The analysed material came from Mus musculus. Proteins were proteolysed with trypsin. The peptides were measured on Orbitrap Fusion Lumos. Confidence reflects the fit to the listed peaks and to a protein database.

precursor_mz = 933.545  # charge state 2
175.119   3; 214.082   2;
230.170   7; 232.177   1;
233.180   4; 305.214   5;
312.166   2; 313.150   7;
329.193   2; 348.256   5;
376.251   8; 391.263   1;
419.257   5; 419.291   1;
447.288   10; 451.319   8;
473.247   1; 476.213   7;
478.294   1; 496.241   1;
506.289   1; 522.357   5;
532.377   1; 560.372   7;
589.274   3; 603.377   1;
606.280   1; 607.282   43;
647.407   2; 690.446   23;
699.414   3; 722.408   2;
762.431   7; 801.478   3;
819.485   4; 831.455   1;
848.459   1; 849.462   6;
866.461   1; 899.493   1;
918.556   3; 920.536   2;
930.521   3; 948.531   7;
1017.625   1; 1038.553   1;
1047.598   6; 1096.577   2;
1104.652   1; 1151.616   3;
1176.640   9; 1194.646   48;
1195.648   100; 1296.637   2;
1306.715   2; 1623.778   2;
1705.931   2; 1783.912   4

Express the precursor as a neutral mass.
1865.075 Da [(m/z − 1.00728) × 2].

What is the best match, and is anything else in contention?
- [+304.2071]-AAISDSVVEPAAK[+304.2071] 99%

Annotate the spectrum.
ion	m/z
cleaved tag	305.214
a1+	348.256
b1+	376.251
a2+	419.291
b2+	447.288
y1+	451.319
y2+	522.357
a3+	532.377
b3+	560.372
b4+	647.407
y4+	690.446
b5+	762.431
y5-H2O+	801.478
y5+	819.485
b6-H2O+	831.455
b6+	849.462
y6+	918.556
a7+	920.536
b7-H2O+	930.521
b7+	948.531
y7+	1017.625
b8+	1047.598
y8+	1104.652
b9+	1176.640
y10+	1306.715

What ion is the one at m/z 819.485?
Identity of m/z 819.485: y5+ - the last 5 residues (EPAAK), charge 1+.